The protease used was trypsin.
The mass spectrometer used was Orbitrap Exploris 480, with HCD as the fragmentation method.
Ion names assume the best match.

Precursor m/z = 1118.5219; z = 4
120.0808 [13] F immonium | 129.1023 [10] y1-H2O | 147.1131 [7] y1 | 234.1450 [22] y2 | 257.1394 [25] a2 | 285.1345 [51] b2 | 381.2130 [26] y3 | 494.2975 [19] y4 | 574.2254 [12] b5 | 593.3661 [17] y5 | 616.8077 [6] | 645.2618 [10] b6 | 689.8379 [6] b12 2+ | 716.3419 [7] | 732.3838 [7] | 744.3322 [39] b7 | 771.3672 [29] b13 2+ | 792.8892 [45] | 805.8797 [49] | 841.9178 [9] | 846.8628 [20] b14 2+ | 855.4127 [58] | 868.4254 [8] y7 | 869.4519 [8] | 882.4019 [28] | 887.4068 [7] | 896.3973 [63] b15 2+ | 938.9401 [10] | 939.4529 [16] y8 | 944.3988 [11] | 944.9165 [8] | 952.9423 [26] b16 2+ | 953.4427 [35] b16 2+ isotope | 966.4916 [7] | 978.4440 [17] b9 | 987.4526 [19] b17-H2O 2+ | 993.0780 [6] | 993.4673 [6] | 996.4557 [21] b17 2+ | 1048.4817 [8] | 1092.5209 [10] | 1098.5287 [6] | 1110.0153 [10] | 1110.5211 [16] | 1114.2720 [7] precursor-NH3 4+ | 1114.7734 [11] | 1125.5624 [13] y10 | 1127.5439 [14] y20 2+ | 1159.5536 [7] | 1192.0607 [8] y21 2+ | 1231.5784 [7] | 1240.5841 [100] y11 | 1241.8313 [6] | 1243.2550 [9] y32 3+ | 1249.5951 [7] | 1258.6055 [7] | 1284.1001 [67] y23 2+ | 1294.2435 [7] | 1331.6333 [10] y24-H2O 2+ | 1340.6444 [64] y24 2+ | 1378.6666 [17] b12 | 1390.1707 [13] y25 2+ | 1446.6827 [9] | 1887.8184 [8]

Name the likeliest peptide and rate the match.
HFSSDAVPHPRFYC[+47.9847]VLSPEASEDDLNRLDSVAC[+57.0215]DVLFSK
Certainty: probable, 90%
Other candidates: n/a